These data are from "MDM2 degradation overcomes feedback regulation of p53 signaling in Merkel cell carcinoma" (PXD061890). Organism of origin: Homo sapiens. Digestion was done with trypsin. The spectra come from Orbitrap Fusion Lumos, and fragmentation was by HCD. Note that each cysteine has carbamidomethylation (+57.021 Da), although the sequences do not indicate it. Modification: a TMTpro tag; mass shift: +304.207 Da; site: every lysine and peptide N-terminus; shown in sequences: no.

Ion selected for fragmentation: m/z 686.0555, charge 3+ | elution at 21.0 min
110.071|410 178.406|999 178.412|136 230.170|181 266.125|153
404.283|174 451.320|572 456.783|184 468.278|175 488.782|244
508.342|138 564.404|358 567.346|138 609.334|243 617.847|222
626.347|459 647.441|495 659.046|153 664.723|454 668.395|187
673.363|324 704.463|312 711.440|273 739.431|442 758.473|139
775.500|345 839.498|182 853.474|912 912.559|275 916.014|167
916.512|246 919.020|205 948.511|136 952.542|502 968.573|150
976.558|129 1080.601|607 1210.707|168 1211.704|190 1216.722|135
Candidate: YSALNVQHQM(ox)LK (prob. 99%)
Matched intensity: 65%
Cleavages seen: 10 of 11
Taxon: Homo sapiens
Observed mass: 2055.145 Da
Fragment annotation: 110.071 [H immonium]; 266.125 [internal QH]; 451.320 [y1+]; 456.783 [y5-CH4SO++]; 468.278 [b1+]; 488.782 [y5++]; 564.404 [y2+]; 609.334 [b8++]; 626.347 [b3+]; 647.441 [y3-CH4SO+]; 664.723 [prec-CH4SO+++]; 673.363 [b9++]; 711.440 [y3+]; 739.431 [b4+]; 775.500 [y4-CH4SO+]; 839.498 [y4+]; 853.474 [b5+]; 912.559 [y5-CH4SO+]; 952.542 [b6+]; 976.558 [y5+]; 1080.601 [b7+]